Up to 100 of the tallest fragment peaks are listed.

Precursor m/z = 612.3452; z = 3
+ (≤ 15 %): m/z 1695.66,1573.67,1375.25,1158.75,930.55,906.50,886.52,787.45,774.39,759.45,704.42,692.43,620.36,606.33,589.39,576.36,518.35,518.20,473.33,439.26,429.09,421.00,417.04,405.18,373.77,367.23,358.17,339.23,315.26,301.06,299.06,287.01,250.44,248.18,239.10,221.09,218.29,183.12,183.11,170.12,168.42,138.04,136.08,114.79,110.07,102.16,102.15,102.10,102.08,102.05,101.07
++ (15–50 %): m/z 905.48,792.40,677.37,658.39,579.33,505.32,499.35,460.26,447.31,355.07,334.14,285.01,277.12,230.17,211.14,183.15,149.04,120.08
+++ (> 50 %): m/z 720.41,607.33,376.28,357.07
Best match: [TMT6plex]-TEFIPLLDGDEK[TMT6plex]
Estimated probability: 99%
Modified residues: a TMT 6/10/11-plex tag on the N-terminus and a TMT 6/10/11-plex tag on K12
Molecular formula: C78[13C]8H137N15[15N]2O26
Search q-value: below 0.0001
From protein: Microtubule-associated protein 4 (Map4, Q5M7W5)
Residues: 45-56
Precursor neutral mass: 1834.014 Da
Stretches of unproven order: T1-E2, P5-L6, G9-D10
Labelled peaks:
102.05: imm(E)
120.08: imm(F)
230.17: intact tag
376.28: y1
439.26: int(PLLD)
460.26: b2
505.32: y2
579.33: a3
607.33: b3
677.37: y4
720.41: b4
774.39: y5-H2O
792.40: y5
905.48: y6
930.55: b6

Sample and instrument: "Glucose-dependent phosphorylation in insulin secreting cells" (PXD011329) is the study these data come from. Species: Rattus norvegicus. The sample: strain: INS-1E; material: cell lysate; medium: Krebs-Ringer bicarbonate HEPES buffer; multiplexed conditions: high glucose 16.7 mM and low glucose 2.5 mM at 5, 30 and 60 min. Proteolysis was carried out with trypsin. Source instrument: LTQ Orbitrap Elite.